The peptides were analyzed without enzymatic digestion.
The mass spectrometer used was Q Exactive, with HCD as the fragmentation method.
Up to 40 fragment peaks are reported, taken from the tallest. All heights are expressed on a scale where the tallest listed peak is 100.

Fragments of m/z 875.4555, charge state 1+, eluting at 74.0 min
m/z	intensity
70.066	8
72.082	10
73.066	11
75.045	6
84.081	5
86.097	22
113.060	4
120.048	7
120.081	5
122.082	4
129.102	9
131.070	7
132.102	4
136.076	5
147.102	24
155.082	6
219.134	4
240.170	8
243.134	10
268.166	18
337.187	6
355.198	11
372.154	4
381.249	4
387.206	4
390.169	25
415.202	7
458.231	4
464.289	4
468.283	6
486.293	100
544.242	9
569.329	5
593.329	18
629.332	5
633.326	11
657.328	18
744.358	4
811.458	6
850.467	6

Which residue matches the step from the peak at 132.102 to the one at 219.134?
Measured gap 87.032 versus residue mass 87.032: a match to serine (S).

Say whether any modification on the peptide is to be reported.
Yes, it has oxidation on M3.

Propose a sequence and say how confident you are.
1. LEM[Oxidation]PGISL 99%

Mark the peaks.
[(70.066, "imm P"), (86.097, "imm L/I"), (132.102, "y1"), (155.082, "internal PG"), (219.134, "y2"), (243.134, "b2"), (268.166, "internal PGI"), (355.198, "internal PGIS"), (390.169, "b3"), (415.202, "internal M[Oxidation]PGI"), (468.283, "y5-H2O"), (486.293, "y5"), (544.242, "b5"), (569.329, "y6-CH4SO"), (593.329, "b6-CH4SO"), (629.332, "a6"), (633.326, "y6"), (657.328, "b6"), (744.358, "b7"), (811.458, "parent-CH4SO")]